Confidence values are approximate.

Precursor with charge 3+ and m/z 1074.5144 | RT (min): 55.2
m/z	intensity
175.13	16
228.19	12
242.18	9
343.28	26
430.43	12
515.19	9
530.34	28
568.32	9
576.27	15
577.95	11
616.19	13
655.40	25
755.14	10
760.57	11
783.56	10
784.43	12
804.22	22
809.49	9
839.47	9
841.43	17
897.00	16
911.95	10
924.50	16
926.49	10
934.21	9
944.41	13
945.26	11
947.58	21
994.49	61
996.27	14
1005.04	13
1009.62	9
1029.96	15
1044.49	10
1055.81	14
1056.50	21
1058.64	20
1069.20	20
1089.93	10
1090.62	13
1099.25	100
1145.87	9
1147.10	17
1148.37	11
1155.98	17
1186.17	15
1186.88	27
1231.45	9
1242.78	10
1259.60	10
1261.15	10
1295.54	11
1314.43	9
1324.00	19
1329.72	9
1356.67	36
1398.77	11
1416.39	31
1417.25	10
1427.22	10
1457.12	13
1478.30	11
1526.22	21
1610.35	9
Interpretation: GIGYGQGAGC[+47.9847]LSTDTGEHLGLQFQQSPKPAR
Conf.: 0.85
Mods: trioxidation on C10; Chemical formula: C136H213N41O48S; Theoretical neutral mass: 3220.5207 Da; Precursor mass error: +0.2 ppm; Explained intensity: 51%; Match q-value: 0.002; Protein: Cysteine and glycine-rich protein 3 (CSRP3, P50461); Position in protein: 70-100; Protein's organism: Homo sapiens; Observed mass: 3220.521 Da; Order not shown by the fragments: G1-I2, G5-Q6, C10-L11, S12-T13, G16-E17, H18-L19, G20-L21, F23-Q24, P27-K28, P29-A30
Fragment annotation:
- 1099.25: y20++
- 1356.67: y12+
- 1416.39: y27++
- 1186.88: y10+
- 343.28: y3+
- 655.40: y6+
- 804.22: y14++
- 1526.22: y29++
- 947.58: y17++
- 1058.64: y9+
- 1324.00: y25++
- 1155.98: b23++ or y21++
- 175.13: y1+
- 924.50: b19-H2O++
- 897.00: y16++
- 576.27: b6+
- 1055.81: y19++ or y30+++
- 1005.04: y18++
- 616.19: b7-NH3+
- 228.19: b3+
- 1295.54: y24++
- 783.56: y7+
- 1259.60: y23++
- 1231.45: y22++
- 568.32: y5+
- 1009.62: b21-H2O++

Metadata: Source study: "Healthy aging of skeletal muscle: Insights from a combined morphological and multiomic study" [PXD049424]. The sample comes from Homo sapiens. Protein cleavage by trypsin. MS/MS on Orbitrap Fusion Lumos, fragmentation by HCD. Low-resolution MS/MS; allow 0.5 m/z on fragment masses.